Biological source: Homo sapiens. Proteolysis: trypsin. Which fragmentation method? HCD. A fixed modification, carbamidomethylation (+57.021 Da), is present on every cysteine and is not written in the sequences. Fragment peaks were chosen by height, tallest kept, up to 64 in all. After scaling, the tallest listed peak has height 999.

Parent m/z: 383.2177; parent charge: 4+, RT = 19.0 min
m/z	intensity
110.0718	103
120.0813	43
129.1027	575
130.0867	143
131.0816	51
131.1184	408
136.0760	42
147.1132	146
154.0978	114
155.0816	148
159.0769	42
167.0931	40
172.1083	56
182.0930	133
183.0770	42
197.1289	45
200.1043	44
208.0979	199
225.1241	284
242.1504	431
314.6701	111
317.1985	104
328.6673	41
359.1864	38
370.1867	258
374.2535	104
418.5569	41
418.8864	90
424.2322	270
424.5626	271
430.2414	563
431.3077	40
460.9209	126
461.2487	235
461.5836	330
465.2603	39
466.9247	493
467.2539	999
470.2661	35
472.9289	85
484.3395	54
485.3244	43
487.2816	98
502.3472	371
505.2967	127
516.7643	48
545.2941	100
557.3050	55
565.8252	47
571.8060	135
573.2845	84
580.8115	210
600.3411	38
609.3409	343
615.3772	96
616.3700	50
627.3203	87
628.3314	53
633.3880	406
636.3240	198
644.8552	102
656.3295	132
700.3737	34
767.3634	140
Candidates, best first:
1. IQASFRGHMARKK (99%)
Mods: none; Error: +0.5 ppm; Protein match: Neurogranin (NRGN, Q92686); Position in protein: 33-45; Taxon: Homo sapiens
Assigned peaks: y1+ 147.1132, y3+ 431.3077, y4+ 502.3472, y5+ 633.3880, y5++ 317.1985, y9++ 565.8252, y10++ 609.3409, y11++ 644.8552, y11+++ 430.2414, y12+++ 472.9289, b2+ 242.1504, b11++ 628.3314, y1-H2O+ 129.1027, y1-NH3+ 130.0867, y4-H2O+ 484.3395, y4-NH3+ 485.3244, y5-NH3+ 616.3700, y9-NH3++ 557.3050, y10-H2O++ 600.3411, y12-NH3++ 700.3737, b2-NH3+ 225.1241, int(MAR) 359.1864, int(MARK) 487.2816, Imm-H 110.0718, Imm-F 120.0813